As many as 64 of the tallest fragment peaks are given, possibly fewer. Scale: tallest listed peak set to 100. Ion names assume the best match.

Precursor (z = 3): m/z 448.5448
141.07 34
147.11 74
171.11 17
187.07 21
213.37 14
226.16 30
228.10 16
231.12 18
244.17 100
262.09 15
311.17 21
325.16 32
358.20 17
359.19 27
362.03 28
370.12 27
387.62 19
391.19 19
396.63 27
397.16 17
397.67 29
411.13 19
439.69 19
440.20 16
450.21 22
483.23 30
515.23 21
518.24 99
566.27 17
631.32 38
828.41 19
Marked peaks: 244.17 -> y2; 518.24 -> y5; 147.11 -> y1; 631.32 -> y6; 226.16 -> y2-H2O; 483.23 -> y9-CH4SO^2; 187.07 -> b2; 515.23 -> y9^2; 566.27 -> b5; 171.11 -> internal LG
Assignment: ADKHNM[Oxidation]LGGC[Carbamidomethyl]PK
Confidence: confident
Molecular formula: C54H90N18O18S2
Share of listed intensity explained: 50%
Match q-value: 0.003
Protein match: Glutathione S-transferase class-mu 26 kDa isozyme (P08515)
Neutral mass: 1342.613 Da
Termini: one end was not made by the enzyme
Residues the ladder does not order: A1-D2, H4-N5, G8-C10

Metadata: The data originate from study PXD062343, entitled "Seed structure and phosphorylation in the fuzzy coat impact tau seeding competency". This sample is of Homo sapiens origin. Recorded for this sample: treatment: SAPK4 (MAPK13) kinase. The protein sample was treated with trypsin for digestion. Instrument: Orbitrap Exploris 480, HCD.